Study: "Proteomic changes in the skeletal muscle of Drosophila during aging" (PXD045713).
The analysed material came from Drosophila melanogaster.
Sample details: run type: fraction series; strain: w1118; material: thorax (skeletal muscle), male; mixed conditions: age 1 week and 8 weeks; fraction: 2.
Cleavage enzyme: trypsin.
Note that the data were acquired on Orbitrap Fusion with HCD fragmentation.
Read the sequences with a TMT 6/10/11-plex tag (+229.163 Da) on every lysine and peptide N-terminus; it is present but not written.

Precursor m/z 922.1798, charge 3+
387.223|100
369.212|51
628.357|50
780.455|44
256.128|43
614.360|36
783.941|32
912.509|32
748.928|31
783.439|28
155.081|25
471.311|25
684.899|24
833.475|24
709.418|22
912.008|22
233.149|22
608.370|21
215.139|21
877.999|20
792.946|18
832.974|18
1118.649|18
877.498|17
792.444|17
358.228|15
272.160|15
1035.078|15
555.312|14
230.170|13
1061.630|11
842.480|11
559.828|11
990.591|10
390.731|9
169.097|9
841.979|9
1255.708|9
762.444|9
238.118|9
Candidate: GAIHTAPLAGHIQSVASINAAPAPGTL
Conf.: 99%
Other candidates: none in contention
Modifications: only the fixed ones
Calculated mass: 2763.5235 Da
Share of listed intensity explained: 91%
Cleavages seen: 16 of 26
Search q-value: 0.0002
Organism: Drosophila melanogaster
Order not fixed by the main ion series: G1-A2, P7-L8, A16-A21, P22-A23, P24-G25, T26-L27
Ion assignments:
387.22	y4
369.21	y4-H2O
628.36	b11++
780.46	b6
256.13	int. PGT
783.94	b14-H2O++ 13C
912.51	b17-H2O++ 13C
748.93	b13++
783.44	b14-H2O++
155.08	int. PG
471.31	b3
684.90	b12++
833.48	b15-H2O++ 13C
709.42	b5
912.01	b17-H2O++
233.15	y2
608.37	b4
215.14	y2-H2O
792.95	b14++ 13C
832.97	b15-H2O++
1118.65	b10
792.44	b14++
358.23	b2
272.16	y3-H2O
555.31	y6
230.17	cleaved tag
1061.63	b9
842.48	b15++ 13C
559.83	b10++
990.59	b8
390.73	b6++
169.10	int. AP
841.98	b15++
1255.71	b11
762.44	b6-H2O
238.12	int. PGT-H2O